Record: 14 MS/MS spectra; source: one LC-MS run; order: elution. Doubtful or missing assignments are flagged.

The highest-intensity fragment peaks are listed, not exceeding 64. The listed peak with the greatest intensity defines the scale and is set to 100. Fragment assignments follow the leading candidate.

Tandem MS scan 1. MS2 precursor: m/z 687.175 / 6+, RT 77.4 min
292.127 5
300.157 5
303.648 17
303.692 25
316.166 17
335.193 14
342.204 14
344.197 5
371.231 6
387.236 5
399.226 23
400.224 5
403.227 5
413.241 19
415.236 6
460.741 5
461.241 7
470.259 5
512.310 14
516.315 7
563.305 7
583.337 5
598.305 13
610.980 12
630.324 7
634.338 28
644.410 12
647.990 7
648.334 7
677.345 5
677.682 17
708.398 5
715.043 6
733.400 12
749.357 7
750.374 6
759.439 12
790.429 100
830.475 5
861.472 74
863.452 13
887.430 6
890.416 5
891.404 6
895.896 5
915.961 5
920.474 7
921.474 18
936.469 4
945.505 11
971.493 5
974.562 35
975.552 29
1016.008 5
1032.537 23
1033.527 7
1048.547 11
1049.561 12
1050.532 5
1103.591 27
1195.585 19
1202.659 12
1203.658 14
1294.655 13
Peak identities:
- y3, 403.227
- y4, 516.315
- y5, 644.410
- y6, 759.439
- y7, 830.475
- y8, 945.505
- y9, 1032.537
- y10, 1195.585
- y10²⁺, 598.305
- y11, 1294.655
- y16²⁺, 915.961
- y16³⁺, 610.980
- y18³⁺, 677.345
- y19³⁺, 715.043
- b3, 316.166
- b4, 415.236
- b7, 630.324
- b9, 890.416
- b18²⁺, 895.896
- y17-NH3²⁺, 971.493
- internal-IEV, 342.204
- internal-PFV, 344.197
- internal-KIE, 371.231
- y18³⁺ iso1, 677.682
Shortlist: {"APFVGTGMEYQAAHDSGAAIIAQHN(deam)GKVVYSDADKIEVR picked at isotope +1": "fair, 80%", "APFVGTGMEYQAAHDSGAAIIAQHNGKVVYSDADKIEVR picked at isotope +2": "speculative, 5%"}

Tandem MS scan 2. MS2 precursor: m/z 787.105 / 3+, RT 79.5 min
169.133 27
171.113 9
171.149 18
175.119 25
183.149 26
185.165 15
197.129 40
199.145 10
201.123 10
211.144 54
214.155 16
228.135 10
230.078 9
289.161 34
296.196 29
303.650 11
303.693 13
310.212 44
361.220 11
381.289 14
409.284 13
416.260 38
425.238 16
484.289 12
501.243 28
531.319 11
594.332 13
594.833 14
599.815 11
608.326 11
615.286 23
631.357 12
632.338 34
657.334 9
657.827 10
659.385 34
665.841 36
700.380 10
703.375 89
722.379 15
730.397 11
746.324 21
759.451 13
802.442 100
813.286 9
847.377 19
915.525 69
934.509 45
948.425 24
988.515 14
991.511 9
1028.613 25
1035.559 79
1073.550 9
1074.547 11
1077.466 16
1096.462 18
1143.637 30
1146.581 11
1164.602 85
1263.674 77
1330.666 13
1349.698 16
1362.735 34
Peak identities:
- y1, 175.119
- y4, 416.260
- y6, 632.338
- y7, 703.375
- y8, 802.442
- y9, 915.525
- y10, 1028.613
- y11, 1143.637
- y19²⁺, 1073.550
- b4, 484.289
- b5, 631.357
- b6, 759.451
- b8, 988.515
- b10²⁺, 608.326
- b11, 1330.666
- b11²⁺, 665.841
- b12²⁺, 722.379
- b10-NH3²⁺, 599.815
- b11-NH3²⁺, 657.334
- a2, 185.165
Shortlist: {"VLRDFKNDNLDILVATDVAAR picked at isotope +1": "good, 90%"}

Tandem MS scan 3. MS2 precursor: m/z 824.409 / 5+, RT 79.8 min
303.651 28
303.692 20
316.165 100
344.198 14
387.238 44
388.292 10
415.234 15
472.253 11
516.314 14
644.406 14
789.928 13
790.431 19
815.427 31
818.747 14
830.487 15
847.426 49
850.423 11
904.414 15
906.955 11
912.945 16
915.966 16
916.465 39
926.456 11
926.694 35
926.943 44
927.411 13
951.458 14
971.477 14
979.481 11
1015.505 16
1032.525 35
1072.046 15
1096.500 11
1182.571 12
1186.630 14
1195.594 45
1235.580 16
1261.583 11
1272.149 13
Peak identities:
- y4, 516.314
- y5, 644.406
- y7, 830.487
- y9, 1032.525
- y10, 1195.594
- y14²⁺, 789.928
- y15²⁺, 847.426
- y16²⁺, 915.966
- y18²⁺, 1015.505
- y19²⁺, 1072.046
- b3, 316.165
- b4, 415.234
- b5, 472.253
- b32³⁺, 1096.500
- y16-H2O²⁺, 906.955
- y17-NH3²⁺, 971.477
- b25-NH3²⁺, 1261.583
- a4, 387.238
- internal-PFV, 344.198
- y14²⁺ iso1, 790.431
- y16²⁺ iso1, 916.465
Shortlist: {"APFVGTGMEYQAAHDSGAAIIAQHN(deam)GKVVYSDADKIEVR picked at isotope +1": "good, 90%"}

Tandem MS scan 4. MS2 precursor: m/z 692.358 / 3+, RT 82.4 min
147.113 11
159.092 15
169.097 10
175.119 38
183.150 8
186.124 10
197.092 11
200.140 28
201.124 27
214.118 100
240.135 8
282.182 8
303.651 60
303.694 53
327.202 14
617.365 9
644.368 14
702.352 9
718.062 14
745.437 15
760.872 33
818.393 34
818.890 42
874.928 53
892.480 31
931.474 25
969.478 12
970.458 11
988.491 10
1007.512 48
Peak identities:
- y1, 175.119
- y5, 644.368
- y7, 892.480
- y8, 1007.512
- y14²⁺, 818.393
- y15²⁺, 874.928
- y16²⁺, 931.474
- y17²⁺, 988.491
- b2, 214.118
- b3, 327.202
- b9, 969.478
- b2-NH3, 197.092
- a2, 186.124
- y14²⁺ iso1, 818.890
Shortlist: {"VNIIDTPGHVDFTIEVQR + a sodium ion in place of a proton (+21.982 Da) (site open)": "good, 90%"}

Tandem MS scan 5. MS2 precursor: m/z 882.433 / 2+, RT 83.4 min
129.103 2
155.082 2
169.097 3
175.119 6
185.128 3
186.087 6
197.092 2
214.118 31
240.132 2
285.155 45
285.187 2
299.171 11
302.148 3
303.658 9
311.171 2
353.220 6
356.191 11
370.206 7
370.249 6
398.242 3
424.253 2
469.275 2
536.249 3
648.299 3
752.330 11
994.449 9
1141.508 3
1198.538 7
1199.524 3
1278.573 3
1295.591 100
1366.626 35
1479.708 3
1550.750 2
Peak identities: no ion series assigned
Shortlist: not identified

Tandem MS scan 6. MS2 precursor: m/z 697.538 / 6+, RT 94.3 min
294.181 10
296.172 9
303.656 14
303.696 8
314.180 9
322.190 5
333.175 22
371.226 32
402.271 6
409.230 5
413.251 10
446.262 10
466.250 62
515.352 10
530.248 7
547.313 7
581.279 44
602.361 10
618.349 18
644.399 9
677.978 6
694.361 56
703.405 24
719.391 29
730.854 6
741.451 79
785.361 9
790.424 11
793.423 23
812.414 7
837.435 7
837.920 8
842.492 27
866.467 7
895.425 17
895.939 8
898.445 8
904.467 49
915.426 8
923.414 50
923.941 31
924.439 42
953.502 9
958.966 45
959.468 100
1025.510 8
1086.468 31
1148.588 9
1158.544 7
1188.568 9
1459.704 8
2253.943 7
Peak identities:
- y4, 402.271
- y5, 515.352
- y6, 644.399
- y7, 741.451
- y7²⁺, 371.226
- y8, 842.492
- b3, 314.180
- b4, 413.251
- b3-H2O, 296.172
- b9-H2O, 793.423
- p-H2O⁶⁺, 694.361
Shortlist: {"NKAVVGGNAFSHESGIHQDGFLKNPLTYEIITPELVGVK picked at isotope +1": "tentative, 50%"}

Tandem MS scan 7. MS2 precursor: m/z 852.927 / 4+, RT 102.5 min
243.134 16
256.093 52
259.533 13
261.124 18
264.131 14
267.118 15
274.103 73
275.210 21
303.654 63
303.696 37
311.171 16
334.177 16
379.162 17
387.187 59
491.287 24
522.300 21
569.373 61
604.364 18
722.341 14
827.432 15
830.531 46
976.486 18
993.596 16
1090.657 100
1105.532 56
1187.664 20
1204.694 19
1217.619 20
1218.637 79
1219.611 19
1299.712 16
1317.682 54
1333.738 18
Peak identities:
- y2, 275.210
- y4, 491.287
- y5, 604.364
- y7, 830.531
- y8, 993.596
- y9, 1090.657
- y10, 1204.694
- y11, 1333.738
- b3, 334.177
- y10-NH3, 1187.664
- internal-SQY, 379.162
Shortlist: {"GYLSQYM(ox)VTDNEKMVADLENPYLLITDKK picked at isotope +1": "tentative, 50%", "GYLSQYMVTDNEKM(ox)VADLENPYLLITDKK picked at isotope +1": "speculative, 35%"}

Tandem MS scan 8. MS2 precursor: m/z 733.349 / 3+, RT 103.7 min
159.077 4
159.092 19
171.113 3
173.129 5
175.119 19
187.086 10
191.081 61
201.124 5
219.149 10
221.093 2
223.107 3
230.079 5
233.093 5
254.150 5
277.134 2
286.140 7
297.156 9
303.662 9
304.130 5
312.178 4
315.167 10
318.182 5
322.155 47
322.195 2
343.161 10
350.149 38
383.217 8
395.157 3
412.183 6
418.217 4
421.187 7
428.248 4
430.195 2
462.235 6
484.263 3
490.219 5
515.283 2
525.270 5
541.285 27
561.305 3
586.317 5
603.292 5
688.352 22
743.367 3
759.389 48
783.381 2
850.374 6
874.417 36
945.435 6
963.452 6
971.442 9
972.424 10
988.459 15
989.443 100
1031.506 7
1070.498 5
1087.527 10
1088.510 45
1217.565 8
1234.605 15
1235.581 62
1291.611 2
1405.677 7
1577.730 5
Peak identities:
- y1, 175.119
- y2, 312.178
- y3, 383.217
- y4, 484.263
- y5, 541.285
- y6, 688.352
- y7, 759.389
- y8, 874.417
- y9, 989.443
- y10, 1088.510
- y11, 1235.581
- y13, 1405.677
- y15, 1577.730
- b2, 350.149
- b3, 421.187
- b8, 850.374
- b9, 963.452
- y9-H2O, 971.442
- y9-NH3, 972.424
- y10-H2O, 1070.498
- y11-H2O, 1217.565
- b5-H2O, 603.292
- a2, 322.155
- internal-AS, 159.077
- internal-LG, 171.113
- internal-SL-CO, 173.129
- internal-SL, 201.124
- internal-GDG, 230.079
- internal-LGD, 286.140
- internal-GIF, 318.182
- internal-LGDG, 343.161
- Imm-W, 159.092
Shortlist: {"YWASLGDGIFVN(deam)DAFGTAHR": "firm, 98%"}

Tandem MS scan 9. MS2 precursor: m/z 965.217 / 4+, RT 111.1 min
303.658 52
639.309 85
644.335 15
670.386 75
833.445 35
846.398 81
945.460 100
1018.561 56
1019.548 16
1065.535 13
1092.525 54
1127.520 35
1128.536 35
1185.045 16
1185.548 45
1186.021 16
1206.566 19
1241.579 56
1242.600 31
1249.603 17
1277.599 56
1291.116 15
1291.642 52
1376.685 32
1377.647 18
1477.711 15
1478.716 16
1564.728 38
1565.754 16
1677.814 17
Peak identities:
- y6, 670.386
- y7, 833.445
- y9, 1018.561
- y12, 1291.642
- y14, 1477.711
- y15, 1564.728
- y16, 1677.814
- y22²⁺, 1127.520
- y23²⁺, 1185.045
- y24²⁺, 1241.579
- y25²⁺, 1291.116
- b6, 644.335
- b8, 846.398
- b9, 945.460
- b10, 1092.525
- b11, 1206.566
- b12, 1277.599
- b12²⁺, 639.309
- b13, 1376.685
- a12, 1249.603
- y14 iso1, 1478.716
Shortlist: {"ATRSEVSDVFNAVIDGTDATMLSGESAN(deam)GKYPVEAVR": "good, 85%"}

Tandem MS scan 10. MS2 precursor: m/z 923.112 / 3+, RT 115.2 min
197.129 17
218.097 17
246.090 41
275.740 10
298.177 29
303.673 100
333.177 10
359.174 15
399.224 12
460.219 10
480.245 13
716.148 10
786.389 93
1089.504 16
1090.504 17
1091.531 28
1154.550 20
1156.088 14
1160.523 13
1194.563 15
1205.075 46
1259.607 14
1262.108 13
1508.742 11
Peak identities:
- y7, 786.389
- y10, 1089.504
- y11, 1160.523
- y12, 1259.607
- y23²⁺, 1154.550
- y24²⁺, 1205.075
- b2, 246.090
- b3, 359.174
- b4, 460.219
- b15, 1508.742
- a2, 218.097
- y10 iso1, 1090.504
Shortlist: {"NMITGAAQMDGAILVVASTDGPMPQTR plus a sodium ion in place of a proton (+21.982 Da), site not determined": "tentative, 40%"}

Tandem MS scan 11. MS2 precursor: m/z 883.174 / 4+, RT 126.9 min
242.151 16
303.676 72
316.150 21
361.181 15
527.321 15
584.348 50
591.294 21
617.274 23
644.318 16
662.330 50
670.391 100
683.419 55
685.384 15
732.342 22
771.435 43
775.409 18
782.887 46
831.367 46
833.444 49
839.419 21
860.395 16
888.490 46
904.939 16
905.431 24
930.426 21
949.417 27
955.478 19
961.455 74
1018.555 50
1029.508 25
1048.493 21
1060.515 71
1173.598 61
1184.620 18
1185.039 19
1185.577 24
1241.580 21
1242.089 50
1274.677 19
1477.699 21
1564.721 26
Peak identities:
- y6, 670.391
- y7, 833.444
- y9, 1018.555
- y14, 1477.699
- y15, 1564.721
- y15²⁺, 782.887
- y16²⁺, 839.419
- y17²⁺, 904.939
- y18²⁺, 955.478
- y23²⁺, 1185.039
- y24²⁺, 1241.580
- b3, 316.150
- b6, 617.274
- b9, 949.417
- b10, 1048.493
- y24²⁺ iso1, 1242.089
Shortlist: {"SEVSDVFNAVIDGTDATMLSGESAN(deam)GKYPVEAVR": "good, 85%"}

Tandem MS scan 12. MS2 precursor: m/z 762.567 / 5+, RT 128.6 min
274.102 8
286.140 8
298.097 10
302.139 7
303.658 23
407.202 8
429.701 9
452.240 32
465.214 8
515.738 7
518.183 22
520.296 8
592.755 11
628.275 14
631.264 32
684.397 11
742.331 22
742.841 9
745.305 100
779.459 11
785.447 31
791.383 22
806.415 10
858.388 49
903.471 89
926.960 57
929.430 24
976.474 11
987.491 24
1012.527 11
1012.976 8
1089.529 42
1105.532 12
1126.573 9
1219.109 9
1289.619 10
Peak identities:
- y3, 407.202
- y4, 520.296
- y7, 806.415
- y8, 903.471
- y8²⁺, 452.240
- y15²⁺, 791.383
- y18²⁺, 926.960
- y24²⁺, 1219.109
- b2, 298.097
- b4, 518.183
- b5, 631.264
- b6, 745.305
- b7, 858.388
- b7²⁺, 429.701
- b8, 929.430
- b8²⁺, 465.214
- b9²⁺, 515.738
- b11-H2O²⁺, 592.755
- b12-H2O²⁺, 628.275
- b14-H2O²⁺, 742.331
- b22-H2O²⁺, 1105.532
- internal-TGD, 274.102
- internal-DAV, 286.140
Shortlist: {"HC(cam)YGINLATGDAVEVGEAVGTIAAQSIGEPGTQLTMR, carrying a sodium ion in place of a proton (+21.982 Da) at an undetermined site": "tentative, 40%"}

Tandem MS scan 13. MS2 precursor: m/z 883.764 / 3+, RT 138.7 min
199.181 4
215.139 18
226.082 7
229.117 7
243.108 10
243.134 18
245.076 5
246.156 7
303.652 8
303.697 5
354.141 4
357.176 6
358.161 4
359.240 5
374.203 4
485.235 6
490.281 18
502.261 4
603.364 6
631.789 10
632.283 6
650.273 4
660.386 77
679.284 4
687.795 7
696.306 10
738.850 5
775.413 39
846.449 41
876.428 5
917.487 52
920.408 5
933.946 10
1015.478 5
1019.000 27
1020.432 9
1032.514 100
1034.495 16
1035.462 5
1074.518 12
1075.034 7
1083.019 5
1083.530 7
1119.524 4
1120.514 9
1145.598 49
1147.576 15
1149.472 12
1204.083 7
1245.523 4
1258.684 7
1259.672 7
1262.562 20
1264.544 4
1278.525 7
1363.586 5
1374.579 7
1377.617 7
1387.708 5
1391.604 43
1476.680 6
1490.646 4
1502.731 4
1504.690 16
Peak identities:
- y2, 246.156
- y3, 359.240
- y4, 490.281
- y5, 603.364
- y6, 660.386
- y7, 775.413
- y8, 846.449
- y9, 917.487
- y10, 1032.514
- y11, 1145.598
- y12, 1258.684
- y17²⁺, 933.946
- y19²⁺, 1019.000
- y20²⁺, 1083.019
- y22²⁺, 1204.083
- b2, 243.134
- b3, 357.176
- b4, 485.235
- b8, 920.408
- b11, 1262.562
- b12, 1391.604
- b13, 1504.690
- y10-NH3, 1015.478
- y20-NH3²⁺, 1074.518
- b12-NH3, 1374.579
- a2, 215.139
- internal-ID, 229.117
- internal-NQ, 243.108
- internal-DE, 245.076
- internal-IDE, 358.161
- y20²⁺ iso1, 1083.530
Shortlist: {"IENQQGIDNIDEIIDAADGIMIAR, carrying a sodium ion in place of a proton (+21.982 Da) at an undetermined site": "good, 90%"}

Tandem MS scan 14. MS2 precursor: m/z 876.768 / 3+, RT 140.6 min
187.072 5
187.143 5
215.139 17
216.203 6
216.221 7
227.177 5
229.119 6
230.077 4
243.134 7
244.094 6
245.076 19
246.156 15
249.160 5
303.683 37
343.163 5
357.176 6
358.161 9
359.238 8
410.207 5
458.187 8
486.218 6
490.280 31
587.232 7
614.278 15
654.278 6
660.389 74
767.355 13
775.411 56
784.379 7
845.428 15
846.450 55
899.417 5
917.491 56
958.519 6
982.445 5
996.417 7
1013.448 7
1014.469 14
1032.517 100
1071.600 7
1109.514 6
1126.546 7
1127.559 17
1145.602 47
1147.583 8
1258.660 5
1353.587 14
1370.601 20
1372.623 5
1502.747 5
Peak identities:
- y2, 246.156
- y3, 359.238
- y4, 490.280
- y6, 660.389
- y7, 775.411
- y8, 846.450
- y9, 917.491
- y10, 1032.517
- y11, 1145.602
- y12, 1258.660
- y14, 1502.747
- b2, 243.134
- b3, 358.161
- b4, 486.218
- b5, 614.278
- b7, 784.379
- b8, 899.417
- b9, 1013.448
- b10, 1126.546
- b12, 1370.601
- y21-NH3²⁺, 1127.559
- b6-NH3, 654.278
- b7-NH3, 767.355
- b9-NH3, 996.417
- b10-NH3, 1109.514
- b12-NH3, 1353.587
- a2, 215.139
- internal-DA, 187.072
- internal-II, 227.177
- internal-ID, 229.119
- internal-DN, 230.077
- internal-N(deam)Q, 244.094
- internal-EN(deam), 245.076
- internal-IDN, 343.163
- internal-ADGI, 357.176
- internal-DNID, 458.187
Shortlist: {"IEN(deam)QQGIDNIDEIIDAADGIMIAR": "fair, 70%", "IENQ(deam)QGIDNIDEIIDAADGIMIAR": "speculative, 25%"}

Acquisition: The specimen is from Streptococcus mutans serotype C. Conditions of this sample: material: cytoplasmic membrane; medium: Terleckyj defined medium; genotype: wild type. Peptides were generated by digestion with trypsin. The mass spectrometer was Q Exactive HF.